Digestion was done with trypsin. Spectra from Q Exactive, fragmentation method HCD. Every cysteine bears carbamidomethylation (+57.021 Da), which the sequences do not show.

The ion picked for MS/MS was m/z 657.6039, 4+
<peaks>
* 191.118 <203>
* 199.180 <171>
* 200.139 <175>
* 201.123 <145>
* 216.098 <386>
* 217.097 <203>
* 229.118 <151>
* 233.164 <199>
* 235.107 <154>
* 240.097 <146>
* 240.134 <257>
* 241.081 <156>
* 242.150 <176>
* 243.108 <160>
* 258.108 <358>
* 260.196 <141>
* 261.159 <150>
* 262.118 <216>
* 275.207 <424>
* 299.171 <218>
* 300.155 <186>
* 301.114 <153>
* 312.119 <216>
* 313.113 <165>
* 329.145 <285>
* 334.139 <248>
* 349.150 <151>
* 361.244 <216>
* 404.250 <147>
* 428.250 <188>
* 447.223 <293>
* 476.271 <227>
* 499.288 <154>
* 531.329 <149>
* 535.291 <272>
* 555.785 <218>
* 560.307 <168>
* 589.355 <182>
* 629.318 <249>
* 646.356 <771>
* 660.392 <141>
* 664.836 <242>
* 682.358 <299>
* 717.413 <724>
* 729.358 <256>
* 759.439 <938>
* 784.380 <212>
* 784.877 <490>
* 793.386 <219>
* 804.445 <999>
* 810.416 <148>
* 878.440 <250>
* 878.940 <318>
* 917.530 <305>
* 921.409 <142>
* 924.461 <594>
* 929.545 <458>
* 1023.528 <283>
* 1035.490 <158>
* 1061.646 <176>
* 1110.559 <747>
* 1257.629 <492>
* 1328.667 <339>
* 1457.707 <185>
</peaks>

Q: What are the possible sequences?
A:
  AKLDAFLLGLQEAFSVNQFMEKK - 99%

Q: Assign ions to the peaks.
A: 200.14 -> b2+ | 201.12 -> int LD-CO | 217.10 -> int FS-H2O | 229.12 -> int LD | 233.16 -> int FL-CO | 235.11 -> int FS | 240.10 -> int QE-H2O | 242.15 -> int LQ | 243.11 -> int NQ | 258.11 -> int QE | 261.16 -> int FL | 275.21 -> y2+ | 299.17 -> int GLQ | 300.16 -> int LDA | 329.15 -> int QEA | 334.14 -> int DAF | 404.25 -> y3+ | 428.25 -> b4+ | 447.22 -> int LDAF | 499.29 -> b5+ | 535.29 -> y4+ | 555.79 -> y9++ | 629.32 -> y10++ | 646.36 -> b6+ | 664.84 -> y11++ | 682.36 -> y5+ | 729.36 -> y12++ | 759.44 -> b7+ | 784.38 -> y13-H2O++ | 784.88 -> y13-NH3++ | 793.39 -> y13++ | 810.42 -> y6+ | 878.44 -> y15++ | 878.94 -> y15++ 13C | 924.46 -> y7+ | 929.55 -> b9+ | 1023.53 -> y8+ | 1110.56 -> y9+ | 1257.63 -> y10+ | 1328.67 -> y11+ | 1457.71 -> y12+
Probably co-isolated: FNSFINESLLSGAIDTLK/3 at m/z 657.02, with 260.20 -> y2+ | 262.12 -> b2+ | 349.15 -> b3+ | 361.24 -> y3+ | 476.27 -> y4+ | 589.36 -> y5+ | 660.39 -> y6+ | 717.41 -> y7+ | 804.45 -> y8+ | 917.53 -> y9+